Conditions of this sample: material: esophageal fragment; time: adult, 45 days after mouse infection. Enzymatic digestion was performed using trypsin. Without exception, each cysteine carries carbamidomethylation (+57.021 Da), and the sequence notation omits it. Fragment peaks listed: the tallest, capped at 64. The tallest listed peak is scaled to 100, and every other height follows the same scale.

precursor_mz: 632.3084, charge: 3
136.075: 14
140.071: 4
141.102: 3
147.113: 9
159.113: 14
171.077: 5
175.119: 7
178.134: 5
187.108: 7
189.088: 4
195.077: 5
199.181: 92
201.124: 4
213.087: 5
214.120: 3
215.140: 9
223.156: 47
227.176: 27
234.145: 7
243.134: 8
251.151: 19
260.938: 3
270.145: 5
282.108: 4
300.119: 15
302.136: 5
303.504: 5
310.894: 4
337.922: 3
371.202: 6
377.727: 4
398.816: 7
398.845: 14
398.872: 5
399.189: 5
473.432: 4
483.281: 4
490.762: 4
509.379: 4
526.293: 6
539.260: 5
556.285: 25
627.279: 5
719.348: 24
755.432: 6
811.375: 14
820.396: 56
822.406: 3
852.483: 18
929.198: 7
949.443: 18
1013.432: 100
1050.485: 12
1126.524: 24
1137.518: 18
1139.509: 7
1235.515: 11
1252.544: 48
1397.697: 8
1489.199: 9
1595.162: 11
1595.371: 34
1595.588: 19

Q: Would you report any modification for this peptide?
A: No modifications to list.

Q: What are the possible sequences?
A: LLETSVDSTETYANHSK
Conf.: almost certain, 99%
Other contenders: none close

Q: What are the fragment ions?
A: y1 at 147.113; y2 at 234.145; y3 at 371.202; y5 at 556.285; y6 at 719.348; y7 at 820.396; y8 at 949.443; y9 at 1050.485; y10 at 1137.518; y11 at 1252.544; b2 at 227.176; y5-NH3 at 539.260; y11-NH3 at 1235.515; b5-H2O at 526.293; a2 at 199.181; int. SV-CO at 159.113; int. TS-H2O at 171.077; int. SV at 187.108; int. TS at 189.088; int. LE-CO at 215.140; int. LE at 243.134; int. SVD at 302.136; Imm-Y at 136.075